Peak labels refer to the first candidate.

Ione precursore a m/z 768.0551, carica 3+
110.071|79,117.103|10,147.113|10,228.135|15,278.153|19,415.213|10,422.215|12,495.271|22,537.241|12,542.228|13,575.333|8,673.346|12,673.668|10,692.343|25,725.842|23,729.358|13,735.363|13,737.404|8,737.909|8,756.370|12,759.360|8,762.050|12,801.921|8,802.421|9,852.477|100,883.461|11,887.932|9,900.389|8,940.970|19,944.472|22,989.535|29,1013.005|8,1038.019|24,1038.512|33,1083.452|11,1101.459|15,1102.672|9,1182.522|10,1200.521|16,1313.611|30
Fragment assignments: 147.11 y1 | 278.15 y2 | 415.21 y3 | 852.48 y7 | 989.54 y8 | 495.27 y8²⁺ | 737.40 y14²⁺ | 801.92 y15²⁺ | 883.46 y16²⁺ | 940.97 y17²⁺ | 1038.02 y19²⁺ | 692.34 y19³⁺ | 228.14 b2 | 422.22 b4 | 537.24 b5 | 900.39 b8 | 1101.46 b11 | 1200.52 b12 | 1313.61 b13 | 725.84 b14²⁺ | 887.93 b17²⁺ | 944.47 b18²⁺ | 1013.01 b19²⁺ | 1083.45 b11-H2O | 542.23 b11-H2O²⁺ | 1182.52 b12-H2O | 762.05 parent-H2O³⁺ | 575.33 internal-PLNLH | 110.07 imm(H) | 737.91 y14²⁺ iso1 | 802.42 y15²⁺ iso1 | 1038.51 y19²⁺ iso1
Rank 1: VQGHDYEAGGSVIHPLNLHMK
Posterior probability: 99%
Modified residues: none
Share of listed intensity explained: 88%
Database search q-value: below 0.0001
Source protein: Prenylcysteine oxidase 1 (Pcyox1, Q9CQF9)
Organism: Mus musculus

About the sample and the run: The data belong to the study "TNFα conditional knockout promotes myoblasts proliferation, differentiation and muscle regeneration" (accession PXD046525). Biological source: Mus musculus. Proteolytic enzyme: trypsin. The mass spectrometer used was Orbitrap Exploris 480, with HCD as the fragmentation method.